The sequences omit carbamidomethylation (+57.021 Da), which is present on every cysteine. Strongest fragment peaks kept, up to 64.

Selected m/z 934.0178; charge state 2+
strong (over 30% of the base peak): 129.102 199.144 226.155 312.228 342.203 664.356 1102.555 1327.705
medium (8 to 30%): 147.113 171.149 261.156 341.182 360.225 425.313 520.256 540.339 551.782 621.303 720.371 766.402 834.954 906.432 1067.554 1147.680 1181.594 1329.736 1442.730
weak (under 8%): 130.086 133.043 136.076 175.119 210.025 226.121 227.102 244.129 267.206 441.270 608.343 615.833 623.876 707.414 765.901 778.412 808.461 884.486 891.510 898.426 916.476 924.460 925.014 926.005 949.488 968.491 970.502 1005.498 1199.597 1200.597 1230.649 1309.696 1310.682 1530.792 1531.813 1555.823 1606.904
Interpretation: VVLLDPKPVAN(+0.98)VTCVNK
Est. probability: 0.99
Formula: C83H143N21O25S | Calculated monoisotopic mass: 1866.0285 Da | Explained intensity: 82% | Bond coverage: 15 of 16 | Source protein: Mucin-5B (MUC5B, Q9HC84) | Neutral mass: 1866.021 Da
Labelled peaks: 129.102 [y1-H2O], 130.086 [y1-NH3], 133.043 [immonium C(cam)], 147.113 [y1], 171.149 [a2], 199.144 [b2], 226.155 [int PK], 244.129 [y2-NH3], 261.156 [y2], 312.228 [b3], 341.182 [int DPK], 342.203 [int LLD], 360.225 [y3], 425.313 [b4], 441.270 [int VLLD], 520.256 [y4], 540.339 [b5], 551.782 [y10++], 608.343 [int PKPVAN(+0.98)], 615.833 [y11++], 621.303 [y5], 623.876 [b12++], 664.356 [y12++], 720.371 [y6], 778.412 [y14++], 834.954 [y15++], 884.486 [y16++], 906.432 [y8], 925.014 [parent-H2O++], 1005.498 [y9], 1102.555 [y10], 1147.680 [b11], 1230.649 [y11], 1309.696 [y12-H2O], 1310.682 [y12-NH3], 1327.705 [y12], 1442.730 [y13], 1555.823 [y14]

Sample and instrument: Sample: Homo sapiens. The sample: material: lung tissue; clinical group: lung adenocarcinoma tumor; method: nanoLC-MS/MS, Q Exactive Plus, data-dependent, label-free. enzyme=trypsin. Fragmentation mode: HCD.